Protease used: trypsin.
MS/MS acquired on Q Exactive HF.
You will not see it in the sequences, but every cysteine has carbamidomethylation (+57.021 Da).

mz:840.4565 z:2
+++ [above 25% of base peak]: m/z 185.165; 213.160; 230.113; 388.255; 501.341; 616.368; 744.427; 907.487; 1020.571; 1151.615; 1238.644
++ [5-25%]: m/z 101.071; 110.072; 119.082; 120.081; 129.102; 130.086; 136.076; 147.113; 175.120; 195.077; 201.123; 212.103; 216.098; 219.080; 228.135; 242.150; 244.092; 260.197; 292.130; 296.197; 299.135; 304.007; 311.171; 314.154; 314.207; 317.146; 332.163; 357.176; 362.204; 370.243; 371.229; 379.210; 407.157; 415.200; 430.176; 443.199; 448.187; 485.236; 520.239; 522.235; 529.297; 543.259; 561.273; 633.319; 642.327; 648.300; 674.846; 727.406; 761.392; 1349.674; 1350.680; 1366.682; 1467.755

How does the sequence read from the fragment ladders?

The precursor ion at m/z 840.4565 carries charge 2+, so its neutral mass is 1678.898 Da.

y series read C-terminus first; origin at water plus a proton (19.018):
y1 147.113: +128.095 = K
y2 260.197: +113.084 = L/I
y3 388.255: +128.058 = Q
y4 501.341: +113.086 = L/I
y5 616.368: +115.027 = D
y6 744.427: +128.059 = Q
y7 907.487: +163.060 = Y
y8 1020.571: +113.084 = L/I
y9 1151.615: +131.044 = M
y10 1238.644: +87.029 = S
y12 1467.755: +229.111 = possibly Q + T (order not shown)
Step from the last y ion to MH+: 212.15 = possibly L/I + V (order not shown)

b ions: N-terminus first, starting mass one proton (1.007):
b2 213.160: +212.153 = possibly L/I + V (order not shown)
b3 314.207: +101.047 = T
b5 529.297: +215.090 = possibly N + T, or Q + S (order not shown)

Given the precursor mass, the b ion at 314.207 and the y ion at 1238.644 break bonds that are 128.06 apart: Q

So far the sequence reads [212.153]TQSMLYQDLQLK, with masses in place of the unread parts. I and L are not distinguished.

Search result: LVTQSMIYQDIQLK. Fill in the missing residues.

212.153 Da is LV, whose residues add up to 212.152.
The whole peptide comes to 1678.896 Da, against 1678.898 measured.

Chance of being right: 99%
Peaks accounted for: imm(Q) (101.071), y1-H2O (129.102), y1-NH3 (130.086), imm(Y) (136.076), y1 (147.113), a2 (185.165), VT internal (201.123), TQ-H2O internal (212.103), b2 (213.160), QS internal (216.098), SM internal (219.080), TQ internal (230.113), IQ internal (242.150), QD internal (244.092), y2 (260.197), YQ internal (292.130), b3-H2O (296.197), TQS-H2O internal (299.135), SMI-H2O internal (314.154), b3 (314.207), TQS internal (317.146), SMI internal (332.163), QDI internal (357.176), y3-H2O (370.243), y3-NH3 (371.229), y3 (388.255), YQD internal (407.157), TQSM internal (448.187), QDIQ internal (485.236), y4 (501.341), IYQD internal (520.239), b5 (529.297), y5 (616.368), b6-H2O (642.327), y11-H2O^2 (674.846), y6 (744.427), y7 (907.487), y8 (1020.571), y9 (1151.615), y10 (1238.644), y11-NH3 (1349.674), y11-NH3+i (1350.680), y12 (1467.755)